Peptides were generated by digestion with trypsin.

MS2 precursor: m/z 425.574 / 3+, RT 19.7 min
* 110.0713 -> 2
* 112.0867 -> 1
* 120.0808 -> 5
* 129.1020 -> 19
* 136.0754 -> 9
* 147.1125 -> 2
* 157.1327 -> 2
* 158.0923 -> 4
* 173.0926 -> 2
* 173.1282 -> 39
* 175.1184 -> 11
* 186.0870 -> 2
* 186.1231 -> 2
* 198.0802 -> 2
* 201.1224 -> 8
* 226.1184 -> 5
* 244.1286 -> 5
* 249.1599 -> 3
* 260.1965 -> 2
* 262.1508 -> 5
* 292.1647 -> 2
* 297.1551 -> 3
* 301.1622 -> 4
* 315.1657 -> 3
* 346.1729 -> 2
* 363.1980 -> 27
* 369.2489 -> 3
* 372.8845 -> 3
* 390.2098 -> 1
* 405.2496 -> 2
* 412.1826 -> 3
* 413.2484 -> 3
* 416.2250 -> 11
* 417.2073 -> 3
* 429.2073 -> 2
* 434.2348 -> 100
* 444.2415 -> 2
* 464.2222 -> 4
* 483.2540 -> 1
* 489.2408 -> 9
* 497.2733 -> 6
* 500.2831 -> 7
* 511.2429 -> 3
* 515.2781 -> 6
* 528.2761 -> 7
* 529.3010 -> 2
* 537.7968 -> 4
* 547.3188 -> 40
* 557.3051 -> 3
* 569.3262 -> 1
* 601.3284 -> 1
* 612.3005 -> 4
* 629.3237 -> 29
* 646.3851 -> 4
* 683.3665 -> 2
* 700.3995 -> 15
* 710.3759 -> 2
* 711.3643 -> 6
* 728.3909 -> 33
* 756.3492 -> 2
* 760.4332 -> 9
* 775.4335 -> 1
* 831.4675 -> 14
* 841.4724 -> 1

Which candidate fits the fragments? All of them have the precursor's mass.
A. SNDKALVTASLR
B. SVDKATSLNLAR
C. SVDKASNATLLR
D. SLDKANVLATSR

D, SLDKANVLATSR.

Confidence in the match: 0.99
Peak annotations:
m/z 112.0867: Imm-R-NH3
m/z 158.0923: y1-NH3
m/z 173.0926: internal-AT
m/z 173.1282: a2
m/z 175.1184: y1
m/z 186.0870: internal-AN
m/z 201.1224: b2
m/z 244.1286: internal-DK
m/z 262.1508: y2
m/z 315.1657: b6^2
m/z 346.1729: y3-NH3
m/z 363.1980: y3
m/z 413.2484: internal-KANV
m/z 416.2250: y4-H2O
m/z 417.2073: y4-NH3
m/z 429.2073: internal-DKAN
m/z 434.2348: y4
m/z 444.2415: b4
m/z 497.2733: b5-H2O
m/z 515.2781: b5
m/z 537.7968: y10^2
m/z 547.3188: y5
m/z 601.3284: a6
m/z 612.3005: b6-NH3
m/z 629.3237: b6
m/z 646.3851: y6
m/z 700.3995: a7
m/z 710.3759: b7-H2O
m/z 711.3643: b7-NH3
m/z 728.3909: b7
m/z 760.4332: y7
m/z 831.4675: y8
m/z 841.4724: b8